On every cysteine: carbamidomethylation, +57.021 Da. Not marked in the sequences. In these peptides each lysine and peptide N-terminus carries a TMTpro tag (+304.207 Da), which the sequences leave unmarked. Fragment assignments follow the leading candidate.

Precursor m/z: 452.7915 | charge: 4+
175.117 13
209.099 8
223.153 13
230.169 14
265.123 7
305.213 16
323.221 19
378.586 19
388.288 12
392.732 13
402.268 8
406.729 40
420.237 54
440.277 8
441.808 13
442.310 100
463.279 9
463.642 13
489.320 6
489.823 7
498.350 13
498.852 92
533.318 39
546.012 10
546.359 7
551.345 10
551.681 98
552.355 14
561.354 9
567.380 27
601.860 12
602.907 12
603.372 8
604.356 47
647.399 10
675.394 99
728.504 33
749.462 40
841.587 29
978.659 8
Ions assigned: 442.310 [y2^2], 498.852 [y3^2], 567.380 [y4^2], 378.586 [y4^3], 402.268 [y5^3], 463.642 [y7^3], 420.237 [b1], 533.318 [b2], 604.356 [b3], 675.394 [b4], 406.729 [b5^2], 647.399 [a4], 209.099 [internal AH], 305.213 [tag ion]
Best hit: DIAAHIKK, 99%
Modifications: only the fixed ones
Molecular formula: C64[13C]21H145N15[15N]6O20
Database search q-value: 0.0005
Observed mass: 1807.137 Da

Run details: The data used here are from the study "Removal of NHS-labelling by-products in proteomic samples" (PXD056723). Organisms in this study: Homo sapiens and Bos taurus. Sample details: strain: Expi293; material: cell line tryptic peptides; treatment: Tris quench. The proteins were cleaved with trypsin. The mass spectrometer used was Orbitrap Ascend, with HCD as the fragmentation method.